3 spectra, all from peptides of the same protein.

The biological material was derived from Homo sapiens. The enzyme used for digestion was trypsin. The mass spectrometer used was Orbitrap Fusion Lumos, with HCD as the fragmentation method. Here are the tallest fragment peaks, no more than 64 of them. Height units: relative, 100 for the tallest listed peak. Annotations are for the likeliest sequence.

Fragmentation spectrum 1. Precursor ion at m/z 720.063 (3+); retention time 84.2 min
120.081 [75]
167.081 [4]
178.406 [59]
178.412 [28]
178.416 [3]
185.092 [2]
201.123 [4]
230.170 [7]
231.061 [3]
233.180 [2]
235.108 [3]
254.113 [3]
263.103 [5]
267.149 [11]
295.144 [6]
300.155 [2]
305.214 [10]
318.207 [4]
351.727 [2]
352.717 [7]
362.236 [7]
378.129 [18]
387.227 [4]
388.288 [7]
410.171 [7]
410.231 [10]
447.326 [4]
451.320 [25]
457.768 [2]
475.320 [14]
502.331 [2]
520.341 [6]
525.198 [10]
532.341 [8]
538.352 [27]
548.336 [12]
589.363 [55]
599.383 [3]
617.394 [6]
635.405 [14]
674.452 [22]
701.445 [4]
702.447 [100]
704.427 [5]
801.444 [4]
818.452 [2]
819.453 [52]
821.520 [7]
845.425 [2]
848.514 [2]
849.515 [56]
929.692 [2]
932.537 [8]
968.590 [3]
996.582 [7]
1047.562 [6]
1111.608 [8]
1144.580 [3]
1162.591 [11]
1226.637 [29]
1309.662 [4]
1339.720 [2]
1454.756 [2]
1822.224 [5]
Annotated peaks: 451.320 = y1 +K(+304.21), 538.352 = y2 +S, 635.405 = y3 +P, 318.207 = y3++, 704.427 = y4 +S(-18.01), 352.717 = y4++, 819.453 = y5 +D, 410.231 = y5++, 932.537 = y6 +L, 1047.562 = y7 +D, 1162.591 = y8 +D, 1309.662 = y9 +F, 362.236 = b1 +(+304.21)-G, 475.320 = b2 +I, 532.341 = b3 +G, 589.363 = b4 +G, 702.447 = b5 +I, 849.515 = b6 +F, 996.582 = b7 +F, 1111.608 = b8 +D, 1226.637 = b9 +D, 1339.720 = b10 +L, 1454.756 = b11 +D, 520.341 = y2-H2O, 617.394 = y3-H2O, 801.444 = y5-H2O, 457.768 = y6-H2O++, 1144.580 = y8-H2O, 447.326 = a2, 674.452 = a5, 821.520 = a6, 968.590 = a7, 167.081 = int S(-18.01)P, 185.092 = int PS, 231.061 = int DD, 235.108 = int FD-CO, 254.113 = int S(-18.01)PS, 263.103 = int FD, 267.149 = int FF-CO, 295.144 = int FF, 378.129 = int FDD, 410.171 = int FFD, 525.198 = int FFDD, 120.081 = imm. F, 305.214 = whole tag
Candidate sequences:
* (+304.21)-GIGGIFFDDLDS(-18.01)PSK(+304.21) (85%)

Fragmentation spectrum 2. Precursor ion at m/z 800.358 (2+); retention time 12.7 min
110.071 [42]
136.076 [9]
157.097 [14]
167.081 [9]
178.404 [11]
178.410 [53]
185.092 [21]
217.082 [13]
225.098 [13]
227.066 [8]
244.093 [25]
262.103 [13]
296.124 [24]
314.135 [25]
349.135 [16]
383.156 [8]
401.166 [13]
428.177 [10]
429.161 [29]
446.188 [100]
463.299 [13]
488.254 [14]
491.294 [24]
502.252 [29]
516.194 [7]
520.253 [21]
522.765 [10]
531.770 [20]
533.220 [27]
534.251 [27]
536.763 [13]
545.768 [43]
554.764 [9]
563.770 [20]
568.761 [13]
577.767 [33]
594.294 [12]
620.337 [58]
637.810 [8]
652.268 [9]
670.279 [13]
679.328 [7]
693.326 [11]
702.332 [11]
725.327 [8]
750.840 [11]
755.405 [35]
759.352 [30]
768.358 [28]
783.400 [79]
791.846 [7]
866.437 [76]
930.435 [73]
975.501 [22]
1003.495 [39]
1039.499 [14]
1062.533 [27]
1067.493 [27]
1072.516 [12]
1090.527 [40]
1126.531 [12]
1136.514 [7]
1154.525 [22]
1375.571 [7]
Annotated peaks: 262.103 = y2 +EN, 349.135 = y3 +S, 446.188 = y4 +P, 533.220 = y5 +S, 670.279 = y6 +H, 491.294 = b1 +(+304.21)-W, 620.337 = b2 +E, 783.400 = b3 +Y, 930.435 = b4 +M(+15.99), 1067.493 = b5 +H, 534.251 = b5++, 1154.525 = b6 +S, 577.767 = b6++, 244.093 = y2-H2O, 428.177 = y4-H2O, 429.161 = y4-NH3, 516.194 = y5-NH3, 652.268 = y6-H2O, 866.437 = b4-CH4SO, 1003.495 = b5-CH4SO, 1090.527 = b6-CH4SO, 1136.514 = b6-H2O, 568.761 = b6-H2O++, 725.327 = b9-H2O++, 463.299 = a1, 755.405 = a3, 1039.499 = a5, 1126.531 = a6, 768.358 = precursor-CH4SO++, 791.846 = precursor-NH3++, 157.097 = int SP-CO, 167.081 = int SP-H2O, 185.092 = int SP, 217.082 = int SE, 225.098 = int HS, 296.124 = int PSE-H2O, 314.135 = int PSE, 401.166 = int SPSE, 110.071 = imm. H, 136.076 = imm. Y
Candidate sequences:
* (+304.21)-WEYM(+15.99)HSPSEN (99%)

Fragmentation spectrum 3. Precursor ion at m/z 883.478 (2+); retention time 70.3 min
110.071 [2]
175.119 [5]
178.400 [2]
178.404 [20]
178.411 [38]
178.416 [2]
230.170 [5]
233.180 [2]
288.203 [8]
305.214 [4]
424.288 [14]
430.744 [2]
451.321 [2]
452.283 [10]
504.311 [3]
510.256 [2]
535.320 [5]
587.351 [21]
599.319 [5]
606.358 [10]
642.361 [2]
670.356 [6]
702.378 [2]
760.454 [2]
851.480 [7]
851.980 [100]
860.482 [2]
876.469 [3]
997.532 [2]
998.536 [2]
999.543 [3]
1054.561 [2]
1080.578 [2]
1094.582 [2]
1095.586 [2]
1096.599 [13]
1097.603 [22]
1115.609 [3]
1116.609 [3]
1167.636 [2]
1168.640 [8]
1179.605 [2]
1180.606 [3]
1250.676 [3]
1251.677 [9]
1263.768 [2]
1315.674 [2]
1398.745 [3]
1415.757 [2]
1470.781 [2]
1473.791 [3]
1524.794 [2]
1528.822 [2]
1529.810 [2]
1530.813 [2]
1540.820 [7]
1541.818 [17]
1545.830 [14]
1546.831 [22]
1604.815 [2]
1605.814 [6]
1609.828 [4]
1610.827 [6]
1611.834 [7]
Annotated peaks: 175.119 = y1 +R, 288.203 = y2 +L, 587.351 = y5 +LGE, 702.378 = y6 +D, 999.543 = y9 +PVT, 1096.599 = y10 +P, 1167.636 = y11 +A, 452.283 = b1 +(+304.21)-F, 599.319 = b2 +M(+15.99), 670.356 = b3 +A, 1179.605 = b8, 1250.676 = y12-CH4SO, 535.320 = b2-CH4SO, 606.358 = b3-CH4SO, 1115.609 = b8-CH4SO, 424.288 = a1, 642.361 = a3, 851.480 = precursor-CH4SO++, 305.214 = whole tag, 1116.609 = b8-CH4SO 13C
Candidate sequences:
* (+304.21)-FM(+15.99)APPVTDLGELR (99%)

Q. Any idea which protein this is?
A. Oxygen-dependent coproporphyrinogen-III oxidase, mitochondrial (CPOX, P36551).

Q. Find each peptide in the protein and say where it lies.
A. FMAPPVTDLGELR (130-142), GIGGIFFDDLDSPSK (333-347), WEYMHSPSEN (427-436).

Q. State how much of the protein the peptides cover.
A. The protein has 454 residues and they cover 38 of them (8%).